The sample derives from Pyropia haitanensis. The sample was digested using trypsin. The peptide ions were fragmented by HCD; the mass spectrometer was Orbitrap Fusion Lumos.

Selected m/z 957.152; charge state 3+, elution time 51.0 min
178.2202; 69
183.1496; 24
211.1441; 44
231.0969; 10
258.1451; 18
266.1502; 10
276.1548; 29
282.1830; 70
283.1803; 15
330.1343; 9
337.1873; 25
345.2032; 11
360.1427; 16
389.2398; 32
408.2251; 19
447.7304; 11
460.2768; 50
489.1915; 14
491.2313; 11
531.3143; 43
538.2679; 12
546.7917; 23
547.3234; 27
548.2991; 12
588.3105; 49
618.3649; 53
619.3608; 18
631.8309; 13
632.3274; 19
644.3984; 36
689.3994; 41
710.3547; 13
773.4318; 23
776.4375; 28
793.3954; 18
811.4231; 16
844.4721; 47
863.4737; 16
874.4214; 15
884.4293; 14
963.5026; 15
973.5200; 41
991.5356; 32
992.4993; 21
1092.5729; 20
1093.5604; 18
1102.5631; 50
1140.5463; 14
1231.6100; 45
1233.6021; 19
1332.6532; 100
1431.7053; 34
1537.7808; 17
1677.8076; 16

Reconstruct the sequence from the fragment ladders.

The precursor ion at m/z 957.152 carries charge 3+, so its neutral mass is 2868.434 Da.

y-ion series, C-terminus onward, starting at 19.018 (water plus a proton):
y2 276.1548: +257.1370 = a gap that fits E + K, or R + T (order open)
y3 389.2398: +113.0850 = L/I
y4 460.2768: +71.0370 = A
y5 531.3143: +71.0375 = A
y6 644.3984: +113.0841 = L/I
y7 773.4318: +129.0334 = E
y8 844.4721: +71.0403 = A
y9 973.5200: +129.0479 = E
y10 1102.5631: +129.0431 = E
y11 1231.6100: +129.0469 = E
y12 1332.6532: +101.0432 = T
y13 1431.7053: +99.0521 = V
Step from the final y ion to the whole peptide (MH+): 1437.74 = a gap (residues unknown)

b series from the N-terminal end, starting value H+ (1.007):
b2 211.1441: +210.1368 = a gap that fits L/I + P (order open)
b3 282.1830: +71.0389 = A
b? 547.3234: +265.1404 = a gap that fits H + K (order open)
b? 618.3649: +71.0415 = A
b? 689.3994: +71.0345 = A
b? 776.4375: +87.0381 = S
b? 863.4737: +87.0362 = S
b? 991.5356: +128.0619 = Q
b? 1092.5729: +101.0373 = T
b? 1537.7808: +445.2079 = a gap (residues unknown)

Across the two ladders, b 1092.5729 to the complement of y 1431.7053: 346.17 = a gap (residues unknown)

Partial sequence: [210.1368]A[265.1404]AASSQT[346.17]VTEEEAELAAL[257.1370]. Each L may be isoleucine.

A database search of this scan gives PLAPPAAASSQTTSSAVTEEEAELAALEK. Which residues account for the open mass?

Gap 210.1368 -> PL (210.137)
Gap 265.1404 -> PPA (265.143)
Gap 346.17 -> TSSA (346.149)
Gap 257.1370 -> EK (257.138)
The peptide's calculated mass is 2868.424 Da.

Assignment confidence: 0.99
Matched peaks:
y2: 276.1548
y3: 389.2398
y4: 460.2768
y5: 531.3143
y6: 644.3984
y7: 773.4318
y8: 844.4721
y9: 973.5200
y10: 1102.5631
y11: 1231.6100
y12: 1332.6532
y13: 1431.7053
b2: 211.1441
b3: 282.1830
b6: 547.3234
b7: 618.3649
b8: 689.3994
b9: 776.4375
b10: 863.4737
b11: 991.5356
b12: 1092.5729
b17: 1537.7808
y2-H2O: 258.1451
a2: 183.1496
TE internal: 231.0969
APP internal: 266.1502
APPA internal: 337.1873
TEE internal: 360.1427
PPAAA internal: 408.2251